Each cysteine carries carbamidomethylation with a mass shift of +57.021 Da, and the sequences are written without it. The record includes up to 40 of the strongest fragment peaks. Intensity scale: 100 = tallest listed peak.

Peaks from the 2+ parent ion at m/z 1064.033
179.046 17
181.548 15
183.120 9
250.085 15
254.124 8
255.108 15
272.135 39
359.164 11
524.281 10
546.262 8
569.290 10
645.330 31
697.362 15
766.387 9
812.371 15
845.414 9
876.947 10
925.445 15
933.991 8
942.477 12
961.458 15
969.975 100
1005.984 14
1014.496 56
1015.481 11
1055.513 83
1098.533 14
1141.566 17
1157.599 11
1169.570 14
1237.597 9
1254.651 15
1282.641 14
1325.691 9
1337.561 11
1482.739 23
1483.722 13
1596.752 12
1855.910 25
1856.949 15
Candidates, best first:
- RDSPIQCIQAIAENRADAV: 0.99
Molecular formula: C87H147N29O31S | Theoretical neutral mass: 2126.0539 Da | Intensity explained: 59% | Backbone bonds with an ion: 11 of 18 | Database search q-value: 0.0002 | Protein's organism: Homo sapiens | Precursor neutral mass: 2126.051 Da
Fragment matches:
y6: 645.33
y8: 845.41
y11: 1157.60
y17: 1855.91
b2: 272.14
b3: 359.16
b6: 697.36
b9: 1098.53
b10: 1169.57
b11: 1282.64
b13: 1482.74
b14: 1596.75
b15²⁺: 876.95
b17²⁺: 969.98
b2-H2O: 254.12
b2-NH3: 255.11
b17-NH3²⁺: 961.46
parent-NH3²⁺: 1055.51

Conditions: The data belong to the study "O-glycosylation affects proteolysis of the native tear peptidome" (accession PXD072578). The sample under study is from Homo sapiens. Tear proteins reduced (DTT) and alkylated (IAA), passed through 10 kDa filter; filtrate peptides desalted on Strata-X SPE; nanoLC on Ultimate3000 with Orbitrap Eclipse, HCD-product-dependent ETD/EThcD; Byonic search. The sample: material: tear fluid; extract: endogenous peptides (10 kDa filtrate). The peptides were measured without protease digestion. MS2 spectra: HCD, acquired on Orbitrap Eclipse.